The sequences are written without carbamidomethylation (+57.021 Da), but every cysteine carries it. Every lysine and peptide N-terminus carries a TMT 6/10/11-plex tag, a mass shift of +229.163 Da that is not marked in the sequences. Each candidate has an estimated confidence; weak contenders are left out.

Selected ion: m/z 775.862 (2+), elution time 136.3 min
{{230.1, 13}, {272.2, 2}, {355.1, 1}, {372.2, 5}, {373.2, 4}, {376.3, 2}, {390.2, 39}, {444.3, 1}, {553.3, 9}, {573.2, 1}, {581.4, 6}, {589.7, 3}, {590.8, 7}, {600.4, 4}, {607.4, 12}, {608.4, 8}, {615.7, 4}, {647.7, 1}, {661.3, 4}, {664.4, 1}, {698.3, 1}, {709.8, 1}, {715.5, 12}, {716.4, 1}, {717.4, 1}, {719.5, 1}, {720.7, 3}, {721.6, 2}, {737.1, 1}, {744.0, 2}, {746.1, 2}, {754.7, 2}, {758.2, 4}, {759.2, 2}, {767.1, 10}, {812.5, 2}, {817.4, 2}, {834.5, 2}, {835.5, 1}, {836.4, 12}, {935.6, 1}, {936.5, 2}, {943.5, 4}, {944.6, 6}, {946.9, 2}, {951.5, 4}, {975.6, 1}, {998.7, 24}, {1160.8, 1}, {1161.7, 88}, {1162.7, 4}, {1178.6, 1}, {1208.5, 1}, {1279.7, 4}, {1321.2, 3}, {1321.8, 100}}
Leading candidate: LGAEDPWYCPN
Match probability: 0.99
Modifications: only the fixed ones
Formula: C67[13C]4H100N15[15N]O21S
Theoretical neutral mass: 1549.7074 Da
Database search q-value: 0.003
Protein match: Ubiquitin carboxyl-terminal hydrolase 15 (USP15, Q9Y4E8)
Organism: Homo sapiens
Precursor neutral mass: 1549.709 Da
Stretches of unproven order: L1-E4, P10-N11
Fragment assignments: [(230.1, "y2"), (390.2, "y3"), (553.3, "y4"), (836.4, "y6"), (951.5, "y7"), (600.4, "b4"), (715.5, "b5"), (812.5, "b6"), (998.7, "b7"), (1161.7, "b8"), (1321.8, "b9"), (372.2, "y3-H2O"), (767.1, "parent-H2O++"), (716.4, "b5 13C"), (1162.7, "b8 13C")]

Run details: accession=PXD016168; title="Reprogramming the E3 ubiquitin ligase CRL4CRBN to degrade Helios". In terms of species, the sample is from Homo sapiens. Sample details: run type: fraction series; strain: Jurkat; material: cells; health: T-cell acute lymphoblastic leukemia cell line; time: 4 hours; tmt channels: vehicle (DMSO) x3, ALV1 1 µM, ALV2 1 µM; fraction: 17. The protein sample was treated with trypsin for digestion. The measurements used Orbitrap Fusion Lumos as the mass spectrometer and CID for fragmentation. Fragment m/z values are accurate only to about 0.5.